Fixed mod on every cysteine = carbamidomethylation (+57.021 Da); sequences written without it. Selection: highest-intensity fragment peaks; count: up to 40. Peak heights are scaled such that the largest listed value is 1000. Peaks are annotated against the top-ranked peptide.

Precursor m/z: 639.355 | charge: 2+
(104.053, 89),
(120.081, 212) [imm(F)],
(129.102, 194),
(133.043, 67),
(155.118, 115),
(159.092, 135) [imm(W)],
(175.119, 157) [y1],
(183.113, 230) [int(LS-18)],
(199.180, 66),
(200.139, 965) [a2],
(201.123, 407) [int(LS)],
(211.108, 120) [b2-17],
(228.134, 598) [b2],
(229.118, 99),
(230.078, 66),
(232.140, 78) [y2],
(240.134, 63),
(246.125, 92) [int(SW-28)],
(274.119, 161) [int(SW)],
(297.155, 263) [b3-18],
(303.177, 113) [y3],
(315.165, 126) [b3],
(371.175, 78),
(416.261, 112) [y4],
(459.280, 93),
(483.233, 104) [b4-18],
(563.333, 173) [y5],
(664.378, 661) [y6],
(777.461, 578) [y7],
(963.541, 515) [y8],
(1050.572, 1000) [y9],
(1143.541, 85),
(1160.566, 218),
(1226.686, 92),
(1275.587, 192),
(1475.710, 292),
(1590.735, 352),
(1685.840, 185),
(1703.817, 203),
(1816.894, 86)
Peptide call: NLSWITFLAGR, 99%
Molecular formula: C60H92N16O15
Calculated mass: 1276.6928 Da
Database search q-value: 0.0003
Source protein: Aldehyde dehydrogenase domain-containing protein (NEMVEDRAFT_v1g170078, A7SFM8)
Protein positions: 454-464
Species: Nematostella vectensis

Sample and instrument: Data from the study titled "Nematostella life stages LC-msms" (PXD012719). Biological source: Nematostella vectensis. Digestion enzyme: trypsin. The instrument in this experiment was Q Exactive. Fragment m/z values are singly charged equivalents where a charge could be assigned, and as recorded otherwise.